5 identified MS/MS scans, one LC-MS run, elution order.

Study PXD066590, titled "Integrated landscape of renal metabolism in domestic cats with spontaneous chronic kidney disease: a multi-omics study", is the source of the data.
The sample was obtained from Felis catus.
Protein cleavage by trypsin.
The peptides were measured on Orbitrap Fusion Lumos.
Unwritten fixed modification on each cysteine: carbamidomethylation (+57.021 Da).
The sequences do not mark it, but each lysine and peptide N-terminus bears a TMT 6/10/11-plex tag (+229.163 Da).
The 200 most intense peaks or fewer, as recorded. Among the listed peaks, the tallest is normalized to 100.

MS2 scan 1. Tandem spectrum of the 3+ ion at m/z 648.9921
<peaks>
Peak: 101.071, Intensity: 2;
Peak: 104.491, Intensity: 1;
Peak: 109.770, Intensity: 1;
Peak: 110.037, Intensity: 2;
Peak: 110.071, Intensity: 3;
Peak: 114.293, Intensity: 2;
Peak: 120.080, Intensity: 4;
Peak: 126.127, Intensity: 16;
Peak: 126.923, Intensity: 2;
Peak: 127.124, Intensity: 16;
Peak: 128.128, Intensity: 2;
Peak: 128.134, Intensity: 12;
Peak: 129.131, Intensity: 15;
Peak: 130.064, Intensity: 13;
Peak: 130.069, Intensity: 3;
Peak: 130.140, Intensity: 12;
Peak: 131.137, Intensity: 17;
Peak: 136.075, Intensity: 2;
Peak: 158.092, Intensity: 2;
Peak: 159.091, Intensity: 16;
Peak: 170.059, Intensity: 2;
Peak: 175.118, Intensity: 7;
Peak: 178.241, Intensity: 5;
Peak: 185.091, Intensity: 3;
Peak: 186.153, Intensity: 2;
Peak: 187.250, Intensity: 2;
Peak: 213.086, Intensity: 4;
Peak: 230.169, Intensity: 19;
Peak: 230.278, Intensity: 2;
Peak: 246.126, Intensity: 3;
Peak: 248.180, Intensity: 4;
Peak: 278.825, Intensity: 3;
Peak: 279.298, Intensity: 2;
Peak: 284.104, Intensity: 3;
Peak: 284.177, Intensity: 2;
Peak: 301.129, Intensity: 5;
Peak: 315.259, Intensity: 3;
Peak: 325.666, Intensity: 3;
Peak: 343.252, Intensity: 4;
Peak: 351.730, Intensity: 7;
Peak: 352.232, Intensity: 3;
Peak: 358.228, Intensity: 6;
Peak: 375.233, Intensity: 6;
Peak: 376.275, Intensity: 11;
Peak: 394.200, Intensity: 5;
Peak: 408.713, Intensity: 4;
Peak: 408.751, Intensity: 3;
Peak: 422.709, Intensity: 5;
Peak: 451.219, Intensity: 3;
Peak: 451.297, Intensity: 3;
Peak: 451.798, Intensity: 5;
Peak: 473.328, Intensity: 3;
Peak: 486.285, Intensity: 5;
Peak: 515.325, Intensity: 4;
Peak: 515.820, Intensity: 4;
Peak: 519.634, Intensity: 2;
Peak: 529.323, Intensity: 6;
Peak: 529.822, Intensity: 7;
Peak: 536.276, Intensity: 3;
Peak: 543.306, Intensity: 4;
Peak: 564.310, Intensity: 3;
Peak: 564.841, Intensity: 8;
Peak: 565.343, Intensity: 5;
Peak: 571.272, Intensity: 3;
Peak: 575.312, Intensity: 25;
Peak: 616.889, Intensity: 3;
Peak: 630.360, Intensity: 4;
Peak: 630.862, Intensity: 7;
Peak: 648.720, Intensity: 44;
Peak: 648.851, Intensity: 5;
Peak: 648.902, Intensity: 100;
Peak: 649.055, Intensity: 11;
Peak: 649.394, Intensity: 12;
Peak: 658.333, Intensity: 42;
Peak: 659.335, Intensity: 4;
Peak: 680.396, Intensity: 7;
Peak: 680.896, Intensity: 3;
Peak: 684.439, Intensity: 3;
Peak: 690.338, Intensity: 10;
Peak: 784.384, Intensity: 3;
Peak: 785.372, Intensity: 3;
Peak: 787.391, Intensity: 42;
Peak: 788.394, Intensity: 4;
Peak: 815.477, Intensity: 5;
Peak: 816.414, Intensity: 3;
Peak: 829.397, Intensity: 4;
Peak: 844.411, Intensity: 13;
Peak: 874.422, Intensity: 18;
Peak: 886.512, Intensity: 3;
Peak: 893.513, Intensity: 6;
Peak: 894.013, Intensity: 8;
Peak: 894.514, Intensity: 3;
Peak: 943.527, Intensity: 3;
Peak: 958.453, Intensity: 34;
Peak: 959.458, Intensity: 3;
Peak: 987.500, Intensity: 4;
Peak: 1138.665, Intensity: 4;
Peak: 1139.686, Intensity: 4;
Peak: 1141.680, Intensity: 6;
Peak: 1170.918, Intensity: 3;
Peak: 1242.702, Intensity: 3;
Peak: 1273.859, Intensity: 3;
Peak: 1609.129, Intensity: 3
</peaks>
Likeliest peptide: QQGDWNLSPDAEISR [secure, 99%]
Peak annotations:
787.391  y7
658.333  b4
958.453  b6
575.312  y5
230.169  intact tag
874.422  y8
131.137  reporter ion
127.124  reporter ion
126.127  reporter ion
159.091  Imm-W
129.131  reporter ion
844.411  b5
128.134  reporter ion
130.140  reporter ion
690.338  y6
175.118  y1
358.228  b1
375.233  y3
486.285  b2
394.200  y7^2
301.129  int WN
788.394  y7 iso1
659.335  b4 iso1
543.306  b3
987.500  y9
213.086  int PD
959.458  b6 iso1
785.372  y14-18^2
816.414  a5
185.091  int SP
128.128  reporter ion
158.092  y1-17
101.071  Imm-Q

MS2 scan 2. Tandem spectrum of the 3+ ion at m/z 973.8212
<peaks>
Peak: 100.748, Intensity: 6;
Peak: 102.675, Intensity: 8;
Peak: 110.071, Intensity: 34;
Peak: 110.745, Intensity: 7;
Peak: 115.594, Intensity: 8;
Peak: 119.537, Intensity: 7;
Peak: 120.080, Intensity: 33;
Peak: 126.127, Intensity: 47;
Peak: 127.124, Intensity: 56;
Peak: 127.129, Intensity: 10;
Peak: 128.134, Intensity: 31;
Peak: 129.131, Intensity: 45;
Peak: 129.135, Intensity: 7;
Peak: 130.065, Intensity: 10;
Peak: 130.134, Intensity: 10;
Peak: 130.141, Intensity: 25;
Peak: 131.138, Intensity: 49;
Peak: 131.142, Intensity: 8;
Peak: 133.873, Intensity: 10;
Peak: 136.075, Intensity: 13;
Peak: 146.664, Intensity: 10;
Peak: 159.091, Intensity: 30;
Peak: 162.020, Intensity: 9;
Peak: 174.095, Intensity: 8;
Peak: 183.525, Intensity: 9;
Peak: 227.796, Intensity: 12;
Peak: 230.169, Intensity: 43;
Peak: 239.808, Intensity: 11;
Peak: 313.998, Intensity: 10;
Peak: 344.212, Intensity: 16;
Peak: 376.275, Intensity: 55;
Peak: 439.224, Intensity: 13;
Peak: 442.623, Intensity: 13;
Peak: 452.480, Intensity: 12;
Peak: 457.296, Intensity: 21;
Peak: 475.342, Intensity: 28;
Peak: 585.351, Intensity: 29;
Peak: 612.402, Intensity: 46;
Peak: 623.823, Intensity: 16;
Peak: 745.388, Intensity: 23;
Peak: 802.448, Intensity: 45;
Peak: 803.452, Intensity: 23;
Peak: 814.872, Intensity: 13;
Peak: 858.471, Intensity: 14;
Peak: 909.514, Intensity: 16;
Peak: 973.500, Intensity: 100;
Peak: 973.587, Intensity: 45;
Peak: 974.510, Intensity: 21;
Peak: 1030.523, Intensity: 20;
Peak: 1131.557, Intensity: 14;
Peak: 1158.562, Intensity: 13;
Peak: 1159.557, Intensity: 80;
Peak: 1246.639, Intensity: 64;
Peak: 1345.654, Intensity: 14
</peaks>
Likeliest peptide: NIQCIDGEWTNLPTCFEHVK [secure, 99%]
Peak annotations:
1159.557  b8
1246.639  y8
127.124  reporter ion
376.275  y1
131.138  reporter ion
126.127  reporter ion
612.402  y3
129.131  reporter ion
230.169  intact tag
110.071  Imm-H
120.080  Imm-F
128.134  reporter ion
159.091  Imm-W
585.351  b3
475.342  y2
130.141  reporter ion
745.388  b4
457.296  b2
1030.523  b7
344.212  b1
623.823  y8^2
858.471  b5
1131.557  a8
1345.654  b9
130.134  reporter ion
127.129  reporter ion
131.142  reporter ion
129.135  reporter ion

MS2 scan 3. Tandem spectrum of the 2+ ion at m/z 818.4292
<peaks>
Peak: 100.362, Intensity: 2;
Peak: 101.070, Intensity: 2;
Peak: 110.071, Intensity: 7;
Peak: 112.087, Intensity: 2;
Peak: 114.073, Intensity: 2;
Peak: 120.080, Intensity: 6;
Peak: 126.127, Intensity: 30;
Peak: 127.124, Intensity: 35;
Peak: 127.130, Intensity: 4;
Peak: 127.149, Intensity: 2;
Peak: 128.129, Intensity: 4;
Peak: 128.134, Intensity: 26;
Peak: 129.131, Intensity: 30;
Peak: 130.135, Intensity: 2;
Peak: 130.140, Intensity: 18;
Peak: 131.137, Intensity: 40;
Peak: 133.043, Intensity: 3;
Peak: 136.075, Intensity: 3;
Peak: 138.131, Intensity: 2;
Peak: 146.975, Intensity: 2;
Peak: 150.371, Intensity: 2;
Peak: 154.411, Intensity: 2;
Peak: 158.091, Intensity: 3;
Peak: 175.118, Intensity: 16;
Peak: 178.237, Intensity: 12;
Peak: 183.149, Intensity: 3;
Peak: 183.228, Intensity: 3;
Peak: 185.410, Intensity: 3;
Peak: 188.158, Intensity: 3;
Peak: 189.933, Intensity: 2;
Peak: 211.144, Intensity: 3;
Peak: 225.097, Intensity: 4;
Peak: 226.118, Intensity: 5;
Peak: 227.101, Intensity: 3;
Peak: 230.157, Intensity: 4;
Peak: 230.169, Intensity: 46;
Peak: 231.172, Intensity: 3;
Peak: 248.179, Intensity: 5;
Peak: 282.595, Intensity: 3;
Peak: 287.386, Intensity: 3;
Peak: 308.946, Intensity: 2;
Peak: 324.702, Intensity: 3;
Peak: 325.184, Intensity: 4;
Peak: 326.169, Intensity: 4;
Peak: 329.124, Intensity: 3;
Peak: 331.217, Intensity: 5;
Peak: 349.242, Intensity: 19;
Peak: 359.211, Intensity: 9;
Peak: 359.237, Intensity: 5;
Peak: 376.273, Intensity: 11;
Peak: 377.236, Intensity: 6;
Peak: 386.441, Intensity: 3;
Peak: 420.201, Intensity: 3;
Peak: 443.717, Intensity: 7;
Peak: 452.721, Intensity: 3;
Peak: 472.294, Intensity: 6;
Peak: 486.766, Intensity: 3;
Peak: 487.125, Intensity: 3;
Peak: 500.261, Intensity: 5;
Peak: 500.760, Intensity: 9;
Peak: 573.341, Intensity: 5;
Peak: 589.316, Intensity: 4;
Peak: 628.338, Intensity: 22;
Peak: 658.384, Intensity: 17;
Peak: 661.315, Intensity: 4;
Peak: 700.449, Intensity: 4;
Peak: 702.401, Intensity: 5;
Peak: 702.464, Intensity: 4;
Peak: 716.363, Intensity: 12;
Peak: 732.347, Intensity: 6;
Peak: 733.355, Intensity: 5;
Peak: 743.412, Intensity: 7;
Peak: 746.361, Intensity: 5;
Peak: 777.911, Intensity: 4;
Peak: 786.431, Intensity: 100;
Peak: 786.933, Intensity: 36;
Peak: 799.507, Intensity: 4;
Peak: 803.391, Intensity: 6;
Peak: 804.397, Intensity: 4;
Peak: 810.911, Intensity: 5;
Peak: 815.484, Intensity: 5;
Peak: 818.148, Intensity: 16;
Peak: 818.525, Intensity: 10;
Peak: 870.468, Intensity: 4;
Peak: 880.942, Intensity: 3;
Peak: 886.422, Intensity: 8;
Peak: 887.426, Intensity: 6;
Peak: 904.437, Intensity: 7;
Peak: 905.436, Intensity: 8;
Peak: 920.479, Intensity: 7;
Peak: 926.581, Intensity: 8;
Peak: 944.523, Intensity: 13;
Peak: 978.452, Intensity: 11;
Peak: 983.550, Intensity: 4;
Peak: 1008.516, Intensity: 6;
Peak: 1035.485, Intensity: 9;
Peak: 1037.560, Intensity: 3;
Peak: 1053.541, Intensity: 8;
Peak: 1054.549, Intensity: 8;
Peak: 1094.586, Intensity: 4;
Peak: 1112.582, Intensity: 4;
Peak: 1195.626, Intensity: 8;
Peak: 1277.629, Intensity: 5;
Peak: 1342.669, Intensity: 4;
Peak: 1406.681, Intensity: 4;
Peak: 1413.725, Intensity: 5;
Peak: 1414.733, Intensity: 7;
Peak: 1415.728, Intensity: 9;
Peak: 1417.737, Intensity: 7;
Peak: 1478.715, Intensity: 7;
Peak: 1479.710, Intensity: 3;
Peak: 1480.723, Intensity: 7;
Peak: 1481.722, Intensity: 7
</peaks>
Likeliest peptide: EIEDFDGLEALR [probable, 90%]
Peak annotations:
230.169  intact tag
131.137  reporter ion
127.124  reporter ion
129.131  reporter ion
126.127  reporter ion
128.134  reporter ion
130.140  reporter ion
658.384  y6
175.118  y1
716.363  b4
978.452  b6
359.211  b1
1035.485  b7
920.479  y8
120.080  Imm-F
472.294  b2
573.341  a3
331.217  a1
359.237  y3
1277.629  y11
128.129  reporter ion
127.130  reporter ion
231.172  intact tag iso1
158.091  y1-17
130.135  reporter ion
112.087  Imm-R-17

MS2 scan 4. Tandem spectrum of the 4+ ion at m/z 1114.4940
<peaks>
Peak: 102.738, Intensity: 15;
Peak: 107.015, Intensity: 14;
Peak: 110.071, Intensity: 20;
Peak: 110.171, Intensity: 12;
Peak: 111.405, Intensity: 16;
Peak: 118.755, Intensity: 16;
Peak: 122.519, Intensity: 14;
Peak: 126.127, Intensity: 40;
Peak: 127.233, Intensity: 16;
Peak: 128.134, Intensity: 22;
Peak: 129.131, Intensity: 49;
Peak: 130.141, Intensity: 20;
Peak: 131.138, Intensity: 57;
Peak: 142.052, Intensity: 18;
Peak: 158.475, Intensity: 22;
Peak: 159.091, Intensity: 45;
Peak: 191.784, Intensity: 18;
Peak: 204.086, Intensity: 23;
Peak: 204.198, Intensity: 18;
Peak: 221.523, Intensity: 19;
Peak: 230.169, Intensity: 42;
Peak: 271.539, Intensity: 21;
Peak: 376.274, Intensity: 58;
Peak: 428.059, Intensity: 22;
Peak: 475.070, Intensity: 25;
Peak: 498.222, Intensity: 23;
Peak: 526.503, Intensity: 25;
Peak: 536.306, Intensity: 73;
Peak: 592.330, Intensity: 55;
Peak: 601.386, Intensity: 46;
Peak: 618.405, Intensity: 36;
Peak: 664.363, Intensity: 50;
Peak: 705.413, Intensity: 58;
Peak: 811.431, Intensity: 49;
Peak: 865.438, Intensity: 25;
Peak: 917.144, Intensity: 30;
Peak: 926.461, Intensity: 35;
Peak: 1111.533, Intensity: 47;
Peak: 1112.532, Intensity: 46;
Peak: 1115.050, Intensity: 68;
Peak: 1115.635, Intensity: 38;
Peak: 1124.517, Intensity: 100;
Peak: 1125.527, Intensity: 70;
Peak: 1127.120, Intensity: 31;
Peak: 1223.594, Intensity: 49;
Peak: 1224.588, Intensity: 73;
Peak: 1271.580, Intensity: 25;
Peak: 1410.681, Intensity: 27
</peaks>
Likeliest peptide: FGGTICSGDVWDQASCQSPTACLEQAQCGQDFQCK [probable, 90%]
Peak annotations:
1124.517  b9
536.306  y2
1224.588  b10 iso1
1125.527  b9 iso1
705.413  b5
376.274  y1
131.138  reporter ion
592.330  b4
664.363  y3
129.131  reporter ion
1223.594  b10
811.431  y4
1111.533  y7
1112.532  y7 iso1
159.091  Imm-W
230.169  intact tag
126.127  reporter ion
926.461  y5
1271.580  y8
865.438  b6
128.134  reporter ion
130.141  reporter ion

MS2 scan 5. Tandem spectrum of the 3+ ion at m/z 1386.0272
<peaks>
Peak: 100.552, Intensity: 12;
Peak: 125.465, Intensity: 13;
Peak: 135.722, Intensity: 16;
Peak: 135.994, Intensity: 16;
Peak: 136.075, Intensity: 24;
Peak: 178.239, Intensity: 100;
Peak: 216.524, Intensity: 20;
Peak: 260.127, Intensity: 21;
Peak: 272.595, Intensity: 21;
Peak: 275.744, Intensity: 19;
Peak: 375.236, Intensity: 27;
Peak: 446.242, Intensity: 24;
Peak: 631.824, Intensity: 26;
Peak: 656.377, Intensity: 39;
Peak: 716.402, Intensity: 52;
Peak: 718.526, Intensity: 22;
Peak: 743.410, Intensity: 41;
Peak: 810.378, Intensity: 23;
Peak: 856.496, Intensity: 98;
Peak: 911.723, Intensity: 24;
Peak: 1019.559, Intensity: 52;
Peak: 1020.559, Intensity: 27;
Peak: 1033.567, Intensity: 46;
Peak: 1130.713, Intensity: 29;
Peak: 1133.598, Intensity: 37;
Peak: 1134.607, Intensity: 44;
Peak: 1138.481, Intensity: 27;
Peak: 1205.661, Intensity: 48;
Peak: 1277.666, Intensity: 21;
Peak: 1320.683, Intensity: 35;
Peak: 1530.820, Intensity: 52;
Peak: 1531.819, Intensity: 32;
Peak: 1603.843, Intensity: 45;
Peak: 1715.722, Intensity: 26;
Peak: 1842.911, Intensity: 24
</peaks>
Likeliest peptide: ESPLSLYNEELVSMNVQGNYEPIDATGFININSLR [probable, 90%]
Peak annotations:
856.496  b6
1019.559  b7
1530.820  y14
716.402  y6
1205.661  y11
1033.567  y9
1603.843  b12
1134.607  y10
743.410  b5
656.377  b4
1133.598  b8
1320.683  y12
1531.819  y14 iso1
1020.559  b7 iso1
375.236  y3
136.075  Imm-Y
446.242  b2